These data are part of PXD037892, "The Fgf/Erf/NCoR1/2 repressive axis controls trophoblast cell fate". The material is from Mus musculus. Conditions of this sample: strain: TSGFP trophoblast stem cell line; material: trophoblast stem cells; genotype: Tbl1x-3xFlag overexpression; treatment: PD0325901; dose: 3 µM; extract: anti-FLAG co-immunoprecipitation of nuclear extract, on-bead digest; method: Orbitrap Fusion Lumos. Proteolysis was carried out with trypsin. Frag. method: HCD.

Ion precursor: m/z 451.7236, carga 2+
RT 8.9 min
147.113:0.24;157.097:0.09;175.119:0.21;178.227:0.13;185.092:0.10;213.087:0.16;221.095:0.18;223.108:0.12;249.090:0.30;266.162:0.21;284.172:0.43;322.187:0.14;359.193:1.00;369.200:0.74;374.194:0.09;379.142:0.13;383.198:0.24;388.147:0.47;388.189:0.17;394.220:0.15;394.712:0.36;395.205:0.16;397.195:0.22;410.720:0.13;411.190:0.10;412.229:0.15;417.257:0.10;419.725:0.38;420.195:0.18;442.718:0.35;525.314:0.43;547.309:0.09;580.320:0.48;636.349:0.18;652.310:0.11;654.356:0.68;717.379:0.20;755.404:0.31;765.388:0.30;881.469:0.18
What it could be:
  M(ox)TEIQHK [very strong]
Calculated mass: 901.4328 Da
Precursor mass error: -0.1 ppm
Matched intensity: 48%
Backbone bonds with an ion: 6 of 6
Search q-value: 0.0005
Source protein: ATP-dependent RNA helicase DDX18 (Ddx18, Q8K363)
Protein's organism: Mus musculus
Observed mass: 901.433 Da
Order not fixed by the main ion series: none
Fragment ions: 147.113 = y1, 185.092 = b2-CH4SO, 221.095 = a2, 249.090 = b2, 266.162 = y2-H2O, 284.172 = y2, 369.200 = y6-H2O^2, 394.220 = y3-H2O, 395.205 = y3-NH3, 412.229 = y3, 419.725 = precursor-CH4SO^2, 442.718 = precursor-H2O^2, 525.314 = y4, 636.349 = y5-H2O, 654.356 = y5, 755.404 = y6